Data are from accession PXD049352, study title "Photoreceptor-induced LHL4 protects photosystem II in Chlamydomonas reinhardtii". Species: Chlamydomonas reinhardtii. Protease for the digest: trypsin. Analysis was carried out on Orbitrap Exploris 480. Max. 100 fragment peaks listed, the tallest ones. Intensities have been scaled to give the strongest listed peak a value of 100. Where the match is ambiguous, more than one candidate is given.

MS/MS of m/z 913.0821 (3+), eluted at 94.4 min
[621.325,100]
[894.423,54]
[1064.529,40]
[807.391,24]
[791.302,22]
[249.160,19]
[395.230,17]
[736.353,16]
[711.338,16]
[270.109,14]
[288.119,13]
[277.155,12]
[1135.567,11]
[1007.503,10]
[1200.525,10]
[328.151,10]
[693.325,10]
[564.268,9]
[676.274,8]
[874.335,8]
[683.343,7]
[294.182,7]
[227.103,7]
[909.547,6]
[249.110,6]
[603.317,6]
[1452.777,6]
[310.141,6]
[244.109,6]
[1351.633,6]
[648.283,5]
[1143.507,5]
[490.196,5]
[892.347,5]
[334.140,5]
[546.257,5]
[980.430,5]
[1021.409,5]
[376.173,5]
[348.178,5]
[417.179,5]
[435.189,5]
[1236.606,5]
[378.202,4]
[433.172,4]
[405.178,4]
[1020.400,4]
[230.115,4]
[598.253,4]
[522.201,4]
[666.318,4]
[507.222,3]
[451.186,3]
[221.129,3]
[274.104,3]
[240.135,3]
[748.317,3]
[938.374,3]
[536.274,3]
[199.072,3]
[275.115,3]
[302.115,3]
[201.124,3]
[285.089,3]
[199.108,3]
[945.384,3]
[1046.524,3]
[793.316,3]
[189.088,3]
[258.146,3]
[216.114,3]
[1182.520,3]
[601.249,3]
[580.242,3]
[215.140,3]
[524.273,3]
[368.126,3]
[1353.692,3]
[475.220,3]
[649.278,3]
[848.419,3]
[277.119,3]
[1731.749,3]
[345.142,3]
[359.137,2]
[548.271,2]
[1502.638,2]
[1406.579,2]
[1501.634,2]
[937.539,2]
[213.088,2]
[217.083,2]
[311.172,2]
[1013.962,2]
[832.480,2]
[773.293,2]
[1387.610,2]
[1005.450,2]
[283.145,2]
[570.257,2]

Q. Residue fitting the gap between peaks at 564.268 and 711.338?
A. Peak-to-peak difference 147.070; matches phenylalanine (F), residue mass 147.068.

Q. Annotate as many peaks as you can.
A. 189.088 internal-DT-28 | 199.072 internal-DT-18 | 199.108 internal-PE-28 | 201.124 internal-LS | 213.088 internal-DP | 215.140 internal-LT | 216.114 internal-GW-28 | 217.083 internal-DT | 227.103 internal-PE | 230.115 internal-TAG | 240.135 internal-GLS-18 | 244.109 internal-GW | 249.160 a2 | 258.146 internal-GLS | 270.109 internal-PGD | 274.104 internal-SAD | 277.119 internal-EF | 277.155 b2 | 288.119 internal-TGE | 294.182 y2 | 302.115 internal-WD | 310.141 internal-PET-18 | 328.151 internal-PET | 334.140 internal-GEF | 345.142 internal-DTAG | 359.137 internal-GWD | 378.202 b3 | 395.230 y3 | 417.179 internal-FPGD | 433.172 internal-PGDY | 435.189 internal-TGEF | 475.220 internal-PETF | 490.196 internal-PGDYG | 522.201 internal-DYGW | 524.273 y4 | 536.274 a5 | 546.257 b5-18 | 564.268 b5 | 603.317 y5-18 | 621.325 y5 | 676.274 internal-PGDYGW | 683.343 a6 | 693.325 b6-18 | 711.338 b6 | 736.353 y6 | 807.391 y7 | 894.423 y8 | 980.430 b9 | 1005.450 y19-17^2 | 1007.503 y9 | 1013.962 y19^2 | 1046.524 y10-18 | 1064.529 y10 | 1135.567 y11 | 1143.507 b10 | 1182.520 b11-18 | 1200.525 b11 | 1236.606 y12 | 1351.633 y13 | 1501.634 b13 | 1502.638 b13 iso1

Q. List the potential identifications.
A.
  YLTGEFPGDYGWDTAGLSADPETFK (firm)